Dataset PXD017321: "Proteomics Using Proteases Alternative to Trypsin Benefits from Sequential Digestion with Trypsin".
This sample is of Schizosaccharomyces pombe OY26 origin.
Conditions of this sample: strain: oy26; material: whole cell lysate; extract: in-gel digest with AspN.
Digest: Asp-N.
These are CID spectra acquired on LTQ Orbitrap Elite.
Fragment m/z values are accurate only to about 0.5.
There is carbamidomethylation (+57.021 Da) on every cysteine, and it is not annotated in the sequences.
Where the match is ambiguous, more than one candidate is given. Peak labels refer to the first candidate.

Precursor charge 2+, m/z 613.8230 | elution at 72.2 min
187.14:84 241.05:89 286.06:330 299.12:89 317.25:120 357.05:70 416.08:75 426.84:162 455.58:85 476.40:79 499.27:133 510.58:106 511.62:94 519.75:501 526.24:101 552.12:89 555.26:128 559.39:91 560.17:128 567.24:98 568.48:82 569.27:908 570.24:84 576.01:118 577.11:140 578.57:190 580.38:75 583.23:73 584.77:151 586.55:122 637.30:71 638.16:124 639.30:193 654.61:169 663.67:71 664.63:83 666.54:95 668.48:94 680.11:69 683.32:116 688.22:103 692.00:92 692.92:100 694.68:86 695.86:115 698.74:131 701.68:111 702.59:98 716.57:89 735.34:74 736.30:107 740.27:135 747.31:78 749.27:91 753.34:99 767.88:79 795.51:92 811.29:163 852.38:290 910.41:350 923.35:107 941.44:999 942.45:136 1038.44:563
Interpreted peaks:
- 317.25: y3
- 416.08: y4
- 941.44: y9
- 187.14: b2
- 286.06: b3
- 639.30: b6
- 740.27: b7
- 811.29: b8
- 910.41: b9
- 1038.44: b10
- 299.12: y3-H2O
- 942.45: y9 iso1
Assignment: DAVPQQTAVQVA
Estimated probability: 99%
Next best: n/a
Monoisotopic mass: 1225.6303 Da
Precursor mass error: +1.0 ppm
Share of listed intensity explained: 32%
Bonds covered: 7 of 11
Source protein: Probable sphingolipid long chain base-responsive protein pil1 (pil1, O74960)
Protein positions: 340-351
Species: Schizosaccharomyces pombe
Neutral mass: 1225.631 Da
Order not fixed by the main ion series: D1-A2, P4-Q6, V11-A12